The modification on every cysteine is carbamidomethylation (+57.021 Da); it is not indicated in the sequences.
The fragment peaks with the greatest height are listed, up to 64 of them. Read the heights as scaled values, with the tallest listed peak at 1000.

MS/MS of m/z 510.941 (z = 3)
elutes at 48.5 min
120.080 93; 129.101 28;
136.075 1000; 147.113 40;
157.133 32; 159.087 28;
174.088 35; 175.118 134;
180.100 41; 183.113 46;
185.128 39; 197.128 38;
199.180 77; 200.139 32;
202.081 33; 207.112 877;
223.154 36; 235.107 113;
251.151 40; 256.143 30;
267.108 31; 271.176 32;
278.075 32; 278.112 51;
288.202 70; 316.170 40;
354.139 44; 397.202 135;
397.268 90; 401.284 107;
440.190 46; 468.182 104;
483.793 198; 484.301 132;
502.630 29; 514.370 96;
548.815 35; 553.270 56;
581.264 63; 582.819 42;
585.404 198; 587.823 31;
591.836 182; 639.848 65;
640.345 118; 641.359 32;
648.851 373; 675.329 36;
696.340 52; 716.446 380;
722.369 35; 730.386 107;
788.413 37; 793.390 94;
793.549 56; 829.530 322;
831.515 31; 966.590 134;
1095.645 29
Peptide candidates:
#1 AYNSEHLMALIIR | 99%
PTMs: none
Chemical formula: C68H111N19O19S
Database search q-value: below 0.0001
Source protein: DNA repair protein RAD51 homolog (rad-51, Q95Q25)
Location: 248-260
Neutral mass: 1529.801 Da
Stretches of unproven order: none
Peaks accounted for: imm Y 136.075; int(AL-CO) 157.133; y1 175.118; int(AL) 185.128; int(NS) 202.081; a2 207.112; int(HL-CO) 223.154; b2 235.107; int(HL) 251.151; int(EH) 267.108; y2-NH3 271.176; int(YN) 278.112; y2 288.202; int(LMA) 316.170; int(SEH) 354.139; y3 401.284; int(NSEH) 468.182; y8++ 483.793; y4 514.370; y10-H2O++ 582.819; y5 585.404; y10++ 591.836; y11-H2O++ 639.848; y11-NH3++ 640.345; y11++ 648.851; y6 716.446; y12++ 730.386; y7 829.530; y8 966.590; y9 1095.645

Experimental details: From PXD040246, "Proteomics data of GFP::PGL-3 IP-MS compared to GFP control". The sample originates from Caenorhabditis elegans. The digest was prepared with trypsin. Fragmentation was carried out by HCD, with Orbitrap Exploris 480 as the instrument.